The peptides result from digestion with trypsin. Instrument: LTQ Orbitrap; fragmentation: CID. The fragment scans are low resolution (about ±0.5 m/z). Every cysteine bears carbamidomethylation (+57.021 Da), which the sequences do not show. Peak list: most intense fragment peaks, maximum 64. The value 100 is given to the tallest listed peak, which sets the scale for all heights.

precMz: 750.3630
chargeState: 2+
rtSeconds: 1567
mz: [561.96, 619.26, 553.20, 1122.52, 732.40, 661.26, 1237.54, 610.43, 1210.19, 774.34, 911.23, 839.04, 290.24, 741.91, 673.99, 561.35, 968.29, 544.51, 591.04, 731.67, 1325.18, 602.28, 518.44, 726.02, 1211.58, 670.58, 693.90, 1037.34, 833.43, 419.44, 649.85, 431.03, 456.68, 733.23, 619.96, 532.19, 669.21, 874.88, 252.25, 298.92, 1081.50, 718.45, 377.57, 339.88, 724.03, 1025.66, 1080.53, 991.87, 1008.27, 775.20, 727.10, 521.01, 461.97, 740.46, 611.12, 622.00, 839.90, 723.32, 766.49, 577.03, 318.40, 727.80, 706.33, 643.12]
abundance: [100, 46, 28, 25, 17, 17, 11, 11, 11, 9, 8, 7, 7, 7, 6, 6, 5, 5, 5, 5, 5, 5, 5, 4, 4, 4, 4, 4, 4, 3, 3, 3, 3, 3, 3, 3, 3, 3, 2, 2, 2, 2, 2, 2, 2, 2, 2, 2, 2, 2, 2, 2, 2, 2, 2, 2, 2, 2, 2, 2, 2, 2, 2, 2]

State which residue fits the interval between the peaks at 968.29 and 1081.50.
The observed gap, 113.21, agrees with the residue mass of leucine or isoleucine (L/I), 113.08.

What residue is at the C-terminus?
Arginine, R.

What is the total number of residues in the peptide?
The peptide is 12 residues long.

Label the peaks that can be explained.
| m/z | ion |
|---|---|
| 532.19 | y4 |
| 661.26 | y5 +E |
| 774.34 | y6 +I |
| 911.23 | y7 +H |
| 1122.52 | y9 +PN |
| 561.96 | y9++ |
| 1237.54 | y10 +D |
| 619.26 | y10++ |
| 968.29 | b8 |
| 1081.50 | b9 +L |
| 1210.19 | b10 +E |
| 643.12 | y5-H2O |
| 1008.27 | y8-NH3 |
| 610.43 | y10-H2O++ |
| 553.20 | y9-H2O++ or y9-NH3++ |
| 775.20 | y6 13C |

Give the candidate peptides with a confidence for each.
{"YVDPNHIELEDR": 0.99}

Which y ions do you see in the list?
y4, y5, y6, y7, y9 and y10.

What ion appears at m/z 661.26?
Identity of m/z 661.26: y5 - the last 5 residues (ELEDR), charge 1+.